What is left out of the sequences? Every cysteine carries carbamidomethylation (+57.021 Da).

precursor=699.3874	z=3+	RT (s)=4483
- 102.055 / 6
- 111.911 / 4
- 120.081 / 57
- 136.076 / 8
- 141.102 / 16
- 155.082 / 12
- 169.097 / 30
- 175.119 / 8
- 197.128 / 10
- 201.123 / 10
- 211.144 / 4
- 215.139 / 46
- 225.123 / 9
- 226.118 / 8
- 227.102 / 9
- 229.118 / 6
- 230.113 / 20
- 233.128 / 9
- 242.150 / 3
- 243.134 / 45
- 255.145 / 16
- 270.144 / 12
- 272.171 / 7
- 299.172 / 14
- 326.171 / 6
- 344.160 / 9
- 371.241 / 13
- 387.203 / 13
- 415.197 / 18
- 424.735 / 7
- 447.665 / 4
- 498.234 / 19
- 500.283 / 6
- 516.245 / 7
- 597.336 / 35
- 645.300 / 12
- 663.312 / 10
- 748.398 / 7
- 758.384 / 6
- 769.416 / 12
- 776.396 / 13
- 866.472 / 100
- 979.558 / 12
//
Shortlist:
#1 ELVPGPYTFLLPATPEVPR	very high, 99%
PTMs: none
Theoretical neutral mass: 2095.1354 Da
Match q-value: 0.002
Source protein: Translation factor SUA5 (Synpcc7942_2350, Q31KN9)
Protein positions: 91-109
Neutral mass: 2095.140 Da
Order not shown by the fragments: E1-L2, V3-L10, A13-T14
Fragment ions: [(866.472, "y8"), (120.081, "imm(F)"), (215.139, "a2"), (243.134, "b2"), (597.336, "y5"), (169.097, "int. PA"), (415.197, "int. PGPY"), (141.102, "int. PA-CO"), (255.145, "y2-NH3"), (299.172, "y5++"), (371.241, "y3"), (270.144, "int. PAT"), (979.558, "y9"), (769.416, "y7"), (155.082, "int. PG"), (663.312, "int. PGPYTF"), (197.128, "int. VP"), (201.123, "int. EV-CO"), (225.123, "b2-H2O"), (227.102, "int. PE"), (175.119, "y1"), (136.076, "imm(Y)"), (272.171, "y2"), (516.245, "int. PGPYT"), (424.735, "y8-H2O++"), (229.118, "int. EV"), (326.171, "int. PEV"), (102.055, "a1"), (500.283, "y4"), (211.144, "int. LP")]

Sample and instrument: Organism of origin: Synechococcus elongatus PCC 7942 = FACHB-805. The study examines how thylakoid membranes and photosynthetic complexes are formed in the cyanobacterium Synechococcus elongatus PCC 7942. Thylakoid biogenesis was modulated by light: cultures were grown 14 days under growth light or high light, then the high-light culture was moved to low light for 5 days. Thylakoid membrane proteomes were compared across these stages by label-free quantification. Digestion protease: trypsin. Data were collected on Q Exactive.